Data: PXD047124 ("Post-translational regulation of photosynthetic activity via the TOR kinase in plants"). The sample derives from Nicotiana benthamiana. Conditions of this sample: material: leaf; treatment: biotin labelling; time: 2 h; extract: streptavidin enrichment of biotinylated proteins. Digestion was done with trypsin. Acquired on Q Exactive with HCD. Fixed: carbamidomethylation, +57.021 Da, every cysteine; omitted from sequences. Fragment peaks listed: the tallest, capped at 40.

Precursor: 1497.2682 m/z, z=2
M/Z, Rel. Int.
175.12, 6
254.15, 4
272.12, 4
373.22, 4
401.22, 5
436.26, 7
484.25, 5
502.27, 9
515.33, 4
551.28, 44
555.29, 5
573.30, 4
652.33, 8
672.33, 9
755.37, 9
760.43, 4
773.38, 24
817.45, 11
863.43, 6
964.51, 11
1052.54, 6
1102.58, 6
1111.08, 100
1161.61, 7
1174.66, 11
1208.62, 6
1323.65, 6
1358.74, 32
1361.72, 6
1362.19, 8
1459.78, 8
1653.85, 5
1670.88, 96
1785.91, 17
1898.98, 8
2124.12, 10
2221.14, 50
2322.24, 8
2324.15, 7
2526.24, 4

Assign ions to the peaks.
175.12,y1
254.15,int PVG
272.12,b3
401.22,int PVGF
502.27,int PVGFT
515.33,y5
551.28,int PPQLD
672.33,b7
755.37,b8-H2O
760.43,y8
773.38,b8
817.45,y9
964.51,y10
1102.58,y22-NH3²⁺
1111.08,y22²⁺
1161.61,y23²⁺
1174.66,y12
1208.62,b12
1323.65,b13
1358.74,y14
1361.72,y27²⁺
1459.78,y15
1653.85,y17-NH3
1670.88,y17
1785.91,y18
1898.98,y19
2124.12,y21
2221.14,y22

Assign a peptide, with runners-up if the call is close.
AEAPVGFTPPQLDPNTPSPIFGGSTGGLLR
Assignment confidence: high, 99%

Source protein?
Photosystem I reaction center subunit II, chloroplastic (psaD, P29302, Nicotiana sylvestris), residues 57 to 86 (not unique: other genes encoding it, 1).

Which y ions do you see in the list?
y1, y5, y8, y9, y10, y12, y14, y15, y17, y18, y19, y21, y22, y23 and y27.

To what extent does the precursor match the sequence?
The theoretical m/z is 1497.2720, which gives an error of -2.5 ppm.

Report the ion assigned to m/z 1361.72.
m/z 1361.72 corresponds to y27²⁺, i.e. the last 27 residues (PVGFTPPQLDPNTPSPIFGGSTGGLLR), charge 2+.